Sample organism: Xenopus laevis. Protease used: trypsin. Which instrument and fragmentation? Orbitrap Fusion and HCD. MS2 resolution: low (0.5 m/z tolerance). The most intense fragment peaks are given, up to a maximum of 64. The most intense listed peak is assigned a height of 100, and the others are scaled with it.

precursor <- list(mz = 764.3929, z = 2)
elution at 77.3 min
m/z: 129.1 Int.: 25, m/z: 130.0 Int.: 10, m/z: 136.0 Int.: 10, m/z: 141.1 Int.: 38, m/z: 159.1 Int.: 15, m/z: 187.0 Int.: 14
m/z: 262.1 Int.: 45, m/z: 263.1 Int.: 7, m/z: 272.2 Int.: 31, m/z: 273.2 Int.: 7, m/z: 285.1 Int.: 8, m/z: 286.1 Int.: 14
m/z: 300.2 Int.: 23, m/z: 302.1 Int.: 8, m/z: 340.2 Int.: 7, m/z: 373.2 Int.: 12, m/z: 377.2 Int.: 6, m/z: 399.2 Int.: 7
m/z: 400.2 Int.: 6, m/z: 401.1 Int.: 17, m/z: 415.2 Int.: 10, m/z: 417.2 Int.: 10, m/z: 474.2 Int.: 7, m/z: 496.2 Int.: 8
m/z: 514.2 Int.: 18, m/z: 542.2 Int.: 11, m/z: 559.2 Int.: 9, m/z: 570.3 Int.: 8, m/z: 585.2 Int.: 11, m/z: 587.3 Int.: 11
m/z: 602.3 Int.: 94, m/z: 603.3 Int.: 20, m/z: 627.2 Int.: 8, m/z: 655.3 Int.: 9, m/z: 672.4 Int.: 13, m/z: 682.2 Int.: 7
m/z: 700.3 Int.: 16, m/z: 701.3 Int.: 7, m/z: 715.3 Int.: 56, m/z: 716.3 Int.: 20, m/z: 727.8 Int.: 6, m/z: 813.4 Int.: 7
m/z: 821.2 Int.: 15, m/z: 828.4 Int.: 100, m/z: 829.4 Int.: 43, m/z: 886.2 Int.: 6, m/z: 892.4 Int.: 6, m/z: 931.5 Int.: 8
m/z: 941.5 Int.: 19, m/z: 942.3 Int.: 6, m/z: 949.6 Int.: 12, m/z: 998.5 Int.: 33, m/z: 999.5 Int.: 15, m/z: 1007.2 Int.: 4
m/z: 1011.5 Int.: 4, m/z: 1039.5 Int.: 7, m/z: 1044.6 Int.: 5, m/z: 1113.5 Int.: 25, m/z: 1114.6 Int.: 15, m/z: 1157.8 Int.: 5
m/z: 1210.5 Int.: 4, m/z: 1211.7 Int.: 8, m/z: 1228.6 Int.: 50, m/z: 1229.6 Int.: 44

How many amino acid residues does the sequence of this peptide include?
Number of residues: 13.

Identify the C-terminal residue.
Arginine [R].

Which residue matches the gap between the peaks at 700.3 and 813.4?
A gap of 113.1 fits leucine or isoleucine (L/I), residue mass 113.1.

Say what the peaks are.
262.1 = y2, 377.2 = y3, 602.3 = y5, 715.3 = y6, 828.4 = y7, 941.5 = y8, 998.5 = y9, 1113.5 = y10, 1228.6 = y11, 300.2 = b2, 415.2 = b3, 587.3 = b5, 700.3 = b6, 813.4 = b7, 585.2 = y5-NH3, 1210.5 = y11-H2O, 682.2 = b6-H2O, 272.2 = a2, 559.2 = a5, 159.1 = imm. W, 603.3 = y5 isotope, 701.3 = b6 isotope, 716.3 = y6 isotope, 829.4 = y7 isotope, 942.3 = y8 isotope, 999.5 = y9 isotope, 1114.6 = y10 isotope, 1229.6 = y11 isotope

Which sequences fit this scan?
LWDDGIILPQDSR
Match probability: 0.99

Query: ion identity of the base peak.
m/z 828.4 represents y7, namely the last 7 residues (ILPQDSR), charge 1+.

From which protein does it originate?
methylcrotonoyl-CoA carboxylase (LOC108714206, A0A8J1MYD4), residues 532 to 544; the same sequence is also encoded elsewhere (other genes: 1).

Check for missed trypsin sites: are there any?
None were missed.